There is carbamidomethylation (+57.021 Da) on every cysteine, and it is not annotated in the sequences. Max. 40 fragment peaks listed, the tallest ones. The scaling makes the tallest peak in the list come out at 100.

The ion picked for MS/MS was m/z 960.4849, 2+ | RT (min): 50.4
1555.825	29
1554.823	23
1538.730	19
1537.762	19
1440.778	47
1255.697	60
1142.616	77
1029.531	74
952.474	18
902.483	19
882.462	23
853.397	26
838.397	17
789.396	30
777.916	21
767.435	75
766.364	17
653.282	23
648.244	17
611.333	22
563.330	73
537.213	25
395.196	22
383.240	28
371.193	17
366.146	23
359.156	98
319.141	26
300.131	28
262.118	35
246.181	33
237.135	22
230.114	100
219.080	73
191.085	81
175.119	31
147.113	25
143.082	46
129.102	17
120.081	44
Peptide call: SMFNGQLLFDRPMHVK (0.99)
Share of listed intensity explained: 62%
Source protein: Heterogeneous nuclear ribonucleoprotein M (HNRNPM, P52272)
Residues: 262-277
Species: Homo sapiens
Measured neutral mass: 1918.955 Da
Order taken from the database: S1-M2, P12-M13
What each peak is: {"a(2)": 191.085, "y(9)": 1142.616, "y(6)": 767.435, "y(8)": 1029.531, "b(2)": 219.080, "y(10)": 1255.697, "y(12)": 1440.778, "imm F": 120.081, "int. FN": 262.118, "y(2)": 246.181, "y(13) iso1": 1555.825, "y(3)": 383.240, "int. NGQ": 300.131, "int. FNG": 319.141, "y(1)": 147.113, "b(5)": 537.213, "y(13)": 1554.823, "y(7)": 882.462, "b(3)": 366.146, "int. HV": 237.135, "y(5)": 611.333, "y(13)^2": 777.916, "y(1)-H2O": 129.102, "b(6)-NH3": 648.244}
Another precursor seems to contribute: TQEIQENLLSLEETM(ox)K (2+, m/z 961.48): b(2) 230.114, b(3) 359.156, y(3) 395.196, y(5) 653.282, y(6) 766.364, y(7) 853.397

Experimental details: Origin (species): Homo sapiens. The sample: clinical group: histologically normal; time: adult; material: monocytes; extract: basic reversed-phase peptide fractionation; method: basic reversed-phase fractionation, LTQ Orbitrap Elite; fraction: 05. The experiment used HCD for fragmentation.